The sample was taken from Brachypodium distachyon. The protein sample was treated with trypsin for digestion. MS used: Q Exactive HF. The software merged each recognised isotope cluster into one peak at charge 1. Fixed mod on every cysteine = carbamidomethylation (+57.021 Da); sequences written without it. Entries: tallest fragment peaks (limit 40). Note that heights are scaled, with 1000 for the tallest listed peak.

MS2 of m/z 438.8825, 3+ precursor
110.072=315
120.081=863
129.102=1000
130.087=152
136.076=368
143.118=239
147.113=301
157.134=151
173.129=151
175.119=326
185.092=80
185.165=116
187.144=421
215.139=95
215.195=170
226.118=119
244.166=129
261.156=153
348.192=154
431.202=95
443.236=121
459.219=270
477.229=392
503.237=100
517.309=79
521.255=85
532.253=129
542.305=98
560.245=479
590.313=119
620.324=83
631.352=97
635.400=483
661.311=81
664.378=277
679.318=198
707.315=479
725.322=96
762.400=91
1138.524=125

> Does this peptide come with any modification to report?
None to report.

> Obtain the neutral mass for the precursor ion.
The m/z less the proton mass (1.00728), all multiplied by 3, is 1313.626 Da.

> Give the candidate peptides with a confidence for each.
EYREFIESNK, 99%

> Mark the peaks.
  147.113 y1 +K
  261.156 y2 +N
  348.192 y3 +S
  477.229 y4 +E
  590.313 y5 +I
  725.322 b5
  129.102 y1-H2O
  130.087 y1-NH3
  459.219 y4-H2O
  431.202 b3-H2O
  560.245 b4-H2O
  707.315 b5-H2O
  120.081 Imm-F
  136.076 Imm-Y

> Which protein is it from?
Thioredoxin reductase (LOC100829068, A0A0Q3NCX3), residues 514 to 523.